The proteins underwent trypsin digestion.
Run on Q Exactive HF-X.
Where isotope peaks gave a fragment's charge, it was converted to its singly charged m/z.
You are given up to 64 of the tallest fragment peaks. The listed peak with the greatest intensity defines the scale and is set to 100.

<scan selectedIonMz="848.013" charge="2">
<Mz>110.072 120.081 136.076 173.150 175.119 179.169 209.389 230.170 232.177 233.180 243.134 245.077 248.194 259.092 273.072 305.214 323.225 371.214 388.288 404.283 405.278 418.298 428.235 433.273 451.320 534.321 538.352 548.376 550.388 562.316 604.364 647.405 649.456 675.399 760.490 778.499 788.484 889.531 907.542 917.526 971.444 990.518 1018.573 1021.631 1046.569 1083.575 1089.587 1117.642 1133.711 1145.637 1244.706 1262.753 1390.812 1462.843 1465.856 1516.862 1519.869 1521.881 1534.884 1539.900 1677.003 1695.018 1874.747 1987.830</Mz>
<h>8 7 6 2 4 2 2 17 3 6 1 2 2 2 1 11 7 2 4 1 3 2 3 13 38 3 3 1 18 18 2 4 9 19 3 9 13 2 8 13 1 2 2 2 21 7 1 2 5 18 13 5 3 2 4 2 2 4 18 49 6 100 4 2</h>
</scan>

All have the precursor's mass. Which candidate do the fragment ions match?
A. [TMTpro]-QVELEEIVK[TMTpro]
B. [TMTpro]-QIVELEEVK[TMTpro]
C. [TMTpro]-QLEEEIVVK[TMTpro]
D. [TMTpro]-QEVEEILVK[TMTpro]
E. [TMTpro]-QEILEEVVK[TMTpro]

Best fit: E
b and y ion matches: 6 for A, 6 for B, 9 for C, 8 for D and 15 for E.

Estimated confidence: 99%
Fragment assignments: 243.134 internal EI | 259.092 internal EE | 305.214 cleaved tag | 405.278 a1 | 433.273 b1 | 451.320 y1 | 534.321 a2 | 550.388 y2 | 562.316 b2 | 647.405 a3 | 649.456 y3 | 675.399 b3 | 760.490 y4-H2O | 778.499 y4 | 788.484 b4 | 889.531 y5-H2O | 907.542 y5 | 917.526 b5 | 1018.573 a6 | 1046.569 b6 | 1117.642 a7 | 1133.711 y7 | 1145.637 b7 | 1244.706 b8 | 1262.753 y8 | 1695.018 precursor